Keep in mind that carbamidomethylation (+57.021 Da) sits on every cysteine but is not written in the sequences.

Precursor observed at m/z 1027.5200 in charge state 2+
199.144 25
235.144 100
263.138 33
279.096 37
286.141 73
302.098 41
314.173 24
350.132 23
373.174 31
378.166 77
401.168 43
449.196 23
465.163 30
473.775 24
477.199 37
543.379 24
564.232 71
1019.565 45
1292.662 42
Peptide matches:
#1 VYDADVVGTDPTYDLAVIK, 0.90
Chemical formula: C93H144N20O32
Error: -0.1 ppm
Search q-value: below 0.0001
Observed mass: 2053.025 Da
Fragment matches: internal VV (199.144), a2 (235.144), b2 (263.138), internal YD (279.096), internal DAD (302.098), internal YDA (350.132), b3 (378.166), b4 (449.196), y5 (543.379), b5 (564.232), y9 (1019.565), y12 (1292.662)

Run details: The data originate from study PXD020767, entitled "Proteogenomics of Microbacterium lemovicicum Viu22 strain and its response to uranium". Origin (species): Microbacterium sp. LEw-1055. The sample: strain: Viu22. The sample was digested using trypsin. Instrument for these spectra: Q Exactive HF.